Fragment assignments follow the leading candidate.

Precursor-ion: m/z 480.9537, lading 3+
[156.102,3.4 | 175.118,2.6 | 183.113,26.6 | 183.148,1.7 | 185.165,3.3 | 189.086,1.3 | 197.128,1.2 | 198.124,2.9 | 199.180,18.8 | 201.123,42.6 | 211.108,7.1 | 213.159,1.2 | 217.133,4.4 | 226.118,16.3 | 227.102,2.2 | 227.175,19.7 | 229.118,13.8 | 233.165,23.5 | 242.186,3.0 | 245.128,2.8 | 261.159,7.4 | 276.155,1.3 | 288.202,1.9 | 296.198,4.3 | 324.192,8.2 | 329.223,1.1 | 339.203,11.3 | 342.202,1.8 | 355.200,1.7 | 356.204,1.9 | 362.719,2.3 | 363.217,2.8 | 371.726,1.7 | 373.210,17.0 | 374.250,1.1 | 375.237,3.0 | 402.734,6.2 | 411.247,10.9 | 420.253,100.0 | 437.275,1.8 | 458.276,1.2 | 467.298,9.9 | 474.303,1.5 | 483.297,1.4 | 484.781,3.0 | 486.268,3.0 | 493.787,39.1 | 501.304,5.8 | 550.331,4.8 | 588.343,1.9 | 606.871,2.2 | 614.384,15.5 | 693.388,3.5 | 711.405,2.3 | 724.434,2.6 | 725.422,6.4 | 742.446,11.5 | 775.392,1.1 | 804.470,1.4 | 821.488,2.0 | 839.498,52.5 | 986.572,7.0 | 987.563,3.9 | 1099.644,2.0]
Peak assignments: 185.165 internal-VI-CO, 198.124 internal-PQ-CO, 199.180 internal-IL-CO, 201.123 a2, 211.108 b2-H2O, 213.159 internal-VI, 217.133 internal-FP-CO, 226.118 internal-PQ, 227.102 internal-PE, 227.175 internal-IL, 229.118 b2, 233.165 internal-LF-CO, 242.186 internal-LK, 245.128 internal-FP, 261.159 internal-LF, 276.155 y2, 324.192 b3-H2O, 339.203 internal-PQL, 342.202 b3, 355.200 y3-H2O, 362.719 y6-H2O++, 363.217 y6-NH3++, 371.726 y6++, 373.210 y3, 411.247 y7-H2O++, 420.253 y7++, 437.275 b4-H2O, 467.298 internal-PQLK, 483.297 y4-H2O, 484.781 y8-H2O++, 486.268 internal-LFPQ, 493.787 y8++, 501.304 y4, 550.331 y9++, 606.871 y10++, 614.384 y5, 724.434 y6-H2O, 725.422 y6-NH3, 742.446 y6, 821.488 y7-H2O, 839.498 y7, 986.572 y8, 1099.644 y9
Putative peptide: EVILFPQLKPEK
Estimated confidence: 0.99
Other candidates: n/a
Mods: none | Theoretical neutral mass: 1439.8388 Da | Error: +0.3 ppm | Cleavages seen: 9 of 11 | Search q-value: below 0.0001 | Species: Aquifex aeolicus

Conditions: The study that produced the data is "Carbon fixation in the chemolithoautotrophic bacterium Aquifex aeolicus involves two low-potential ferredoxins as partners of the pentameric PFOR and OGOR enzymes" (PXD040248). Species of origin: Aquifex aeolicus. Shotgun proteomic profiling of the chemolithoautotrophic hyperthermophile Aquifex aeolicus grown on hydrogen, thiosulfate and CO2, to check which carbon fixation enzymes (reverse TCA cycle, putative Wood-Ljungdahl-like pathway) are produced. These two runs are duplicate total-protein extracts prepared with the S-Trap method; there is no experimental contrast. The sample: strain: VF5; material: cells; medium: SME mineral medium with thiosulfate under H2/CO2; time: late exponential phase; extract: total protein extract (5% SDS), S-Trap digestion. The proteins had been digested by trypsin. Setup: Q Exactive, HCD.